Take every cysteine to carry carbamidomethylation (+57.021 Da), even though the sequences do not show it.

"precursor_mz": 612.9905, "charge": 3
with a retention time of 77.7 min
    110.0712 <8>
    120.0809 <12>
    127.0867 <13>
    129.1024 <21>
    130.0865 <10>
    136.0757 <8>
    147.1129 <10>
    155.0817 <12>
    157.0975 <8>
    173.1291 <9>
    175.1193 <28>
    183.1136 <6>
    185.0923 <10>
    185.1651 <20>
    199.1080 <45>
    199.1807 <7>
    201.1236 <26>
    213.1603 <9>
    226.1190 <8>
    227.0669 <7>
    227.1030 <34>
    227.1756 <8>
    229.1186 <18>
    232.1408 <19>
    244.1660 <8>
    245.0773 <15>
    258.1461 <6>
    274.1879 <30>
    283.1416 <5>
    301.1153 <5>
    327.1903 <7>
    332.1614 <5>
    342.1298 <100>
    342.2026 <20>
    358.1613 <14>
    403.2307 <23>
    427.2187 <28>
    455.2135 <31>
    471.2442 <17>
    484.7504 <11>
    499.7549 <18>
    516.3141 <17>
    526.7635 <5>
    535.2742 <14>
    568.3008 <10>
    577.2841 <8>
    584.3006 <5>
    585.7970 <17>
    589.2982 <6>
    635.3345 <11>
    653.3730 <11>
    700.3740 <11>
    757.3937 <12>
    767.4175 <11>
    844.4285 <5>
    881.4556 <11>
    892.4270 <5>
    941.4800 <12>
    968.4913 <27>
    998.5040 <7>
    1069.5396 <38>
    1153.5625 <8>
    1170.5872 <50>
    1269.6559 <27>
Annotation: y1 (175.1193), y2 (274.1879), y3 (403.2307), y4 (516.3141), y5 (653.3730), y5++ (327.1903), y6 (767.4175), y7 (881.4556), y8 (968.4913), y8++ (484.7504), y9 (1069.5396), y9++ (535.2742), y10 (1170.5872), y10++ (585.7970), y11 (1269.6559), y11++ (635.3345), b2 (227.1030), b3 (342.1298), b4 (455.2135), b5 (568.3008), y9-NH3++ (526.7635), y10-NH3 (1153.5625), y10-NH3++ (577.2841), a2 (199.1080), a4 (427.2187), internal VT-CO (173.1291), internal VT-H2O (183.1136), internal IV-CO (185.1651), internal II-CO (199.1807), internal VT (201.1236), internal IV (213.1603), internal ED-H2O (227.0669), internal II (227.1756), internal DI (229.1186), internal ED (245.0773), internal DII (342.2026), internal EDI (358.1613), internal EDII (471.2442), imm H (110.0712)
Interpretation: PEDIIVTTSNNHIEVR
Reliability: 99%
PTMs: none
Elemental formula: C78H129N23O28
Monoisotopic mass: 1835.9377 Da
Mass error: +6.5 ppm
Share of listed intensity explained: 76%
Bond coverage: 14 of 15
Protein match: Heat shock protein beta-7 (HSPB7, Q9UBY9)
Residues: 93-108

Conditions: Sample species: Homo sapiens. The technique used to fragment the peptides was HCD.